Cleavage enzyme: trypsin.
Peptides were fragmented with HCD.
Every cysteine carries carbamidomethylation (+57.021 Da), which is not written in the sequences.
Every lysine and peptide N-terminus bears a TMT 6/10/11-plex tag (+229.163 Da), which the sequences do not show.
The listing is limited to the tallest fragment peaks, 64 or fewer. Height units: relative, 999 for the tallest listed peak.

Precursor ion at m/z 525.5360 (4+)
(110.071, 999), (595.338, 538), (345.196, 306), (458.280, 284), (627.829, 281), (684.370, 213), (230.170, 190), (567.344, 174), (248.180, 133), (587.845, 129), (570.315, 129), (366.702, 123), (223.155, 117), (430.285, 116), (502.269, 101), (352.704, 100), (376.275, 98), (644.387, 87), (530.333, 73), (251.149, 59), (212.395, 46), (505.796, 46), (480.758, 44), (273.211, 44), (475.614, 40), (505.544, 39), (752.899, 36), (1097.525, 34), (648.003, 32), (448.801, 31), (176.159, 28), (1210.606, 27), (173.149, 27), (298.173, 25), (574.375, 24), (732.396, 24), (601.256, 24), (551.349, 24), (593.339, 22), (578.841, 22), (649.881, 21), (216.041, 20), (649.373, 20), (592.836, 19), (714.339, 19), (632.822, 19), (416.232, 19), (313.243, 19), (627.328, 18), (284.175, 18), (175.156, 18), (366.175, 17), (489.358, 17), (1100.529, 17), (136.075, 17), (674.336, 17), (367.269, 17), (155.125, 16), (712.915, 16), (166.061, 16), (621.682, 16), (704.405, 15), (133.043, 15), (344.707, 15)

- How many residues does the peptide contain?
  It has 10 residues.

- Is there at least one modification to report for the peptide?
  Yes, this peptide has phosphorylation on Y7.

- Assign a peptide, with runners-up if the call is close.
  {"DIHHIDY[Phospho]YKK": 0.90, "DIHHIDYY[Phospho]KK": 0.05}

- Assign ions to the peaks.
  376.28 -> y1+ +K | 367.27 -> y2++ +K | 448.80 -> y3++ +Y | 570.32 -> y4++ +Y[Phospho] | 627.83 -> y5++ +D | 684.37 -> y6++ +I | 752.90 -> y7++ +H | 502.27 -> y7+++ | 345.20 -> b1+ +D | 458.28 -> b2+ +I | 595.34 -> b3+ +H | 298.17 -> b3++ | 732.40 -> b4+ +H | 366.70 -> b4++ | 480.76 -> b6++ +ID | 430.29 -> a2+ | 567.34 -> a3+ | 704.41 -> a4+ | 223.16 -> int IH-CO | 251.15 -> int IH | 366.18 -> int HID | 110.07 -> imm H | 136.08 -> imm Y | 216.04 -> imm Y(ph) | 230.17 -> intact tag

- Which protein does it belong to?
  Fibroblast growth factor receptor 1 (FGFR1, P11362), residues 647 to 656.